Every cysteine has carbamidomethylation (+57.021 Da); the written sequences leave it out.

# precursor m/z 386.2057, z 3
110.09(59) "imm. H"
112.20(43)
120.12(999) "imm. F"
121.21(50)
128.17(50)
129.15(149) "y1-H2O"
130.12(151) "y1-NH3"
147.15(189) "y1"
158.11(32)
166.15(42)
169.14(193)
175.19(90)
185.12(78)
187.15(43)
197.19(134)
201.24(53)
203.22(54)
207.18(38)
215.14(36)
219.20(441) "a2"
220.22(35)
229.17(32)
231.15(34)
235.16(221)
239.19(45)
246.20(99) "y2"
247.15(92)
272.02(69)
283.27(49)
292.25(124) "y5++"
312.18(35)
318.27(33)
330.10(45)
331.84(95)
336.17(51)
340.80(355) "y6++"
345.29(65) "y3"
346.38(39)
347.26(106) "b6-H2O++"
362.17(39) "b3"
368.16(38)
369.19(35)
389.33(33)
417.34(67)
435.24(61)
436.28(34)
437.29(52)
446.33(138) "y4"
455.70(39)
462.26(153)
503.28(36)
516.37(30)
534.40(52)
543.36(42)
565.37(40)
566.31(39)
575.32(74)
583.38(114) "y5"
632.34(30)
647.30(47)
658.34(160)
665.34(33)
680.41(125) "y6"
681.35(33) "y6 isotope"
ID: FVDDPHTVVK (prob. 0.99)
Chemical formula: C53H81N13O16; Calculated monoisotopic mass: 1155.5924 Da; Neutral mass: 1155.595 Da; Order taken from the database: F1-D3

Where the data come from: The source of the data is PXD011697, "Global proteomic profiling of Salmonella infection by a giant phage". Biological source: Salmonella phage SPN3US. Sample details: material: cells; medium: M9CA medium with glucose. Digest: trypsin. The mass spectrometer used for acquisition was Orbitrap Fusion Lumos. Fragment tolerance: 0.5 m/z.